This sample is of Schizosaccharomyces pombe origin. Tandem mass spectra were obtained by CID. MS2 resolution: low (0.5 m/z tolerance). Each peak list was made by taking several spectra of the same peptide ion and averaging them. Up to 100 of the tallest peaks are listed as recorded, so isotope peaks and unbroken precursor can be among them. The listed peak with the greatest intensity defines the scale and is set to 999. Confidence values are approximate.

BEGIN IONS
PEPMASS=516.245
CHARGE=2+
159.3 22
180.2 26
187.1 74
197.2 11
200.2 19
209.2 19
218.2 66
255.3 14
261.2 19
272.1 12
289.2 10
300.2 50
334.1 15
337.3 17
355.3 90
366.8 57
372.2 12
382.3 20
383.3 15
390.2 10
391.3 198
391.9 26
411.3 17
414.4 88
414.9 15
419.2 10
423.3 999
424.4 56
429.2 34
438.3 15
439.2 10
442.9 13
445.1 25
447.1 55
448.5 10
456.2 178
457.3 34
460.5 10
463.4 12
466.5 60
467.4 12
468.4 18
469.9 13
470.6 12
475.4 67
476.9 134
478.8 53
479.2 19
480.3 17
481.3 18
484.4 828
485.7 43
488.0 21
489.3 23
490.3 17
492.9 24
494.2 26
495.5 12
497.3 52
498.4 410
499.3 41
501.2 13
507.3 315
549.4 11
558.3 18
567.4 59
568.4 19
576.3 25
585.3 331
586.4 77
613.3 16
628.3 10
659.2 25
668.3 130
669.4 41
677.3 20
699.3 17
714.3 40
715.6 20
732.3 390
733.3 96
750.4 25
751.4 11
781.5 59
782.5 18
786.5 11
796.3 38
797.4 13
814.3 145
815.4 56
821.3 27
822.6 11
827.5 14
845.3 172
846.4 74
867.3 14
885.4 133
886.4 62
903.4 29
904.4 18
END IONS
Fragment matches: 218.2 (y2 +AK) | 355.3 (y3 +H) | 456.2 (y4 +T) | 585.3 (y5 +E) | 732.3 (y6 +M[Oxidation]) | 366.8 (y6²⁺) | 845.3 (y7 +L) | 423.3 (y7²⁺) | 187.1 (b2 +GE) | 300.2 (b3 +L) | 447.1 (b4 +M[Oxidation]) | 576.3 (b5 +E) | 814.3 (b7 +TH) | 885.4 (b8 +A) | 714.3 (y6-H2O) | 414.4 (y7-H2O²⁺) | 429.2 (b4-H2O) | 659.2 (b6-H2O) | 796.3 (b7-H2O) | 507.3 (precursor-H2O²⁺) | 457.3 (y4 13C) | 586.4 (y5 13C) | 733.3 (y6 13C) | 797.4 (b7-H2O 13C) | 815.4 (b7 13C) | 846.4 (y7 13C) | 886.4 (b8 13C)
Possible sequences:
- GELM[Oxidation]ETHAK - confident, 99%
Molecular formula: C42H70N12O16S
Calculated mass: 1030.4753 Da
Bond coverage: 7 of 8
From protein: Elongation factor 3 (tef3, O94489)